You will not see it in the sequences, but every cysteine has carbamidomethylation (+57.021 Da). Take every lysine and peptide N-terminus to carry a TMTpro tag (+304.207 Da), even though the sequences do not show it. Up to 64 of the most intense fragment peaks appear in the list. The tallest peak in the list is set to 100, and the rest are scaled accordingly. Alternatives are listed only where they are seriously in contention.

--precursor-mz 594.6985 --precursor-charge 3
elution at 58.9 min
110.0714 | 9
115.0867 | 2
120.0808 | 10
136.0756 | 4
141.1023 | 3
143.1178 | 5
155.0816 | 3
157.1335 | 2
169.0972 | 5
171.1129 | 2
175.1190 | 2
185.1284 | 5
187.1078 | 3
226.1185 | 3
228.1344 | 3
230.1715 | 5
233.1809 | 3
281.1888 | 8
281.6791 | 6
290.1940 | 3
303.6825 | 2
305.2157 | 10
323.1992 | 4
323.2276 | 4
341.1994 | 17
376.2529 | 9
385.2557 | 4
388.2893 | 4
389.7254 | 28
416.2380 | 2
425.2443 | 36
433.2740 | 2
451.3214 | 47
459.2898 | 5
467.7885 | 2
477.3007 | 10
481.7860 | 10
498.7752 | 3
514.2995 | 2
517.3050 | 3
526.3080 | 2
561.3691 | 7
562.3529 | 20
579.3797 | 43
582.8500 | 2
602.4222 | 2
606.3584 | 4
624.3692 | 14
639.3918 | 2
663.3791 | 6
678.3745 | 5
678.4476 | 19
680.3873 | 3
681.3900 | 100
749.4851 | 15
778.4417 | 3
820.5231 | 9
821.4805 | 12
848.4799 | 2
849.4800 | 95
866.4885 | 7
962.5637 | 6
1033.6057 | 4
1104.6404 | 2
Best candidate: ATFGPAIAAVQK (99%)
Modified residues: only the fixed ones | Elemental formula: C70[13C]14H138N16[15N]4O21 | Calculated monoisotopic mass: 1781.0697 Da | Share of listed intensity explained: 72% | Bonds covered: 11 of 11 | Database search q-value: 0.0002 | Neutral mass: 1781.074 Da | Order not fixed by the main ion series: none
Labelled peaks: 681.3900 b4; 849.4800 b6; 451.3214 y1; 579.3797 y2; 562.3529 y2-NH3; 678.4476 y3; 749.4851 y4; 624.3692 b3; 821.4805 a6; 305.2157 tag ion; 477.3007 b2; 120.0808 Imm-F; 376.2529 b1; 820.5231 y5; 561.3691 y2-H2O; 962.5637 b7; 663.3791 b4-H2O; 281.6791 y2-NH3 2+; 169.0972 internal-PA; 459.2898 b2-H2O; 143.1178 internal-AV-CO; 185.1284 internal-AI; 1033.6057 b8; 606.3584 b3-H2O; 226.1185 internal-GPA; 141.1023 internal-PA-CO; 778.4417 b5; 290.1940 y2 2+; 228.1344 internal-VQ; 155.0816 internal-GP; 1104.6404 b9; 171.1129 internal-AV; 157.1335 internal-AI-CO

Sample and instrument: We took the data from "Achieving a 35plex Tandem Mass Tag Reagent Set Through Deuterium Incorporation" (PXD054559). Organism of origin: Homo sapiens. enzyme=trypsin. MS2 fragmentation method: HCD.